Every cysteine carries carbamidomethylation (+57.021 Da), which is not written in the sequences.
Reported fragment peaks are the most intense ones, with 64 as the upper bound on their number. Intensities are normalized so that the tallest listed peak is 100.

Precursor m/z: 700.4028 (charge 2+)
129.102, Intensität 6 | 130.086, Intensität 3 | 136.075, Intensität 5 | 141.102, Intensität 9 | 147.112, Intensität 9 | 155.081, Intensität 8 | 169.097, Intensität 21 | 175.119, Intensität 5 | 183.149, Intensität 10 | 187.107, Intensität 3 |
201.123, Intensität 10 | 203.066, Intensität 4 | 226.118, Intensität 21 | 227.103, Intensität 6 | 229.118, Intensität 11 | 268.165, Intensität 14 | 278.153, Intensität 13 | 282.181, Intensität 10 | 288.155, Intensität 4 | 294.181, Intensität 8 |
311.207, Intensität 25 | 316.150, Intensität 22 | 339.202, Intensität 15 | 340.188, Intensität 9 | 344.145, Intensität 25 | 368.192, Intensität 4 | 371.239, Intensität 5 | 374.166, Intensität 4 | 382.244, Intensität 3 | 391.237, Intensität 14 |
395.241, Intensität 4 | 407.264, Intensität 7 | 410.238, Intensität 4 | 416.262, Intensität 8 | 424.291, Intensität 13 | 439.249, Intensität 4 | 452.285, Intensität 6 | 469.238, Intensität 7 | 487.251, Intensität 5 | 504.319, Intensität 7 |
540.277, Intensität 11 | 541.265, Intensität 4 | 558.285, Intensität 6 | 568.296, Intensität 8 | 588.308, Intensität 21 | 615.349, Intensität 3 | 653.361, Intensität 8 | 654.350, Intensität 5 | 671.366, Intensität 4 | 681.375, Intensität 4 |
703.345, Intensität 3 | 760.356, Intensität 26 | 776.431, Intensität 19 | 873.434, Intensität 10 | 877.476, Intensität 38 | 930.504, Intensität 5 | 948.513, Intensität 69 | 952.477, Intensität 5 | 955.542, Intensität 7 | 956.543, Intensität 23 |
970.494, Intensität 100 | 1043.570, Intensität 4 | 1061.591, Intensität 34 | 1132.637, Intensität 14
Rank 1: IGPAIATGNVIVM[+15.9949]K
Est. probability: 0.99
Close rivals: none
Elemental formula: C62H110N16O18S | Calculated monoisotopic mass: 1398.7905 Da | Share of listed intensity explained: 38% | Backbone bonds with an ion: 7 of 13 | Measured neutral mass: 1398.791 Da
Peak labels:
147.11,y1+
776.43,y7+
877.48,y8+
948.51,y9+
1061.59,y10+
1132.64,y11+
615.35,y12++
268.17,b3+
339.20,b4+
452.29,b5+
129.10,y1-H2O+
130.09,y1-NH3+
930.50,y9-H2O+
311.21,a4+
424.29,a5+
226.12,int(GPA)
282.18,int(PAI)

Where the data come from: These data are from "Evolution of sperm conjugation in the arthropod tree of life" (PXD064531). Recorded for this sample: organism: Lepyronia quadrangularis; material: spermatostyles (pooled from several males); extract: SDS-PAGE gel slice, in-gel tryptic digest; fraction: gel slice 3. The peptides result from digestion with trypsin. Instrument | Orbitrap Fusion Lumos.